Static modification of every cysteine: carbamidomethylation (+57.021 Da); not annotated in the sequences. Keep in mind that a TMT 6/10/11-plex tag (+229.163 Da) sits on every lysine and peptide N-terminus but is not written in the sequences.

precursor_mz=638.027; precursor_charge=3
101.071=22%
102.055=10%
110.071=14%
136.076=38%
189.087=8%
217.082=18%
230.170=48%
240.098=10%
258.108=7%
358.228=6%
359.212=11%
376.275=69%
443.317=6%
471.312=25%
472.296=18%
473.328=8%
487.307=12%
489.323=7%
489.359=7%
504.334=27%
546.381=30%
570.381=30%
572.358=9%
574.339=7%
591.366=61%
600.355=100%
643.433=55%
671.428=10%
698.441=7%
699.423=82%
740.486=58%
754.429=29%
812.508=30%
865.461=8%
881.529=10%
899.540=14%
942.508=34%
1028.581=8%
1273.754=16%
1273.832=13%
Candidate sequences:
- ELEVLSEQYSQK as its M+1 isotope (75%)
Neutral mass: 1911.059 Da (M+1 peak)
Peaks accounted for:
immonium Q	101.071
immonium E	102.055
immonium Y	136.076
whole tag	230.170
b1	359.212
y1	376.275
b2	472.296
y2-NH3	487.307
y2	504.334
y3-NH3	574.339
y3	591.366
y4	754.429
y5-NH3	865.461

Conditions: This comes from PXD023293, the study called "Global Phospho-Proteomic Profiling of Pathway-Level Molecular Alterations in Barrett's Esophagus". Taxon: Homo sapiens. Sample details: material: esophageal biopsy; multiplexed: Barrett's esophagus, paired adjacent normal and non-Barrett's control biopsies. The digestion used trypsin. The experiment used Q Exactive HF-X as its mass spectrometer. The software merged each recognised isotope cluster into one peak at charge 1.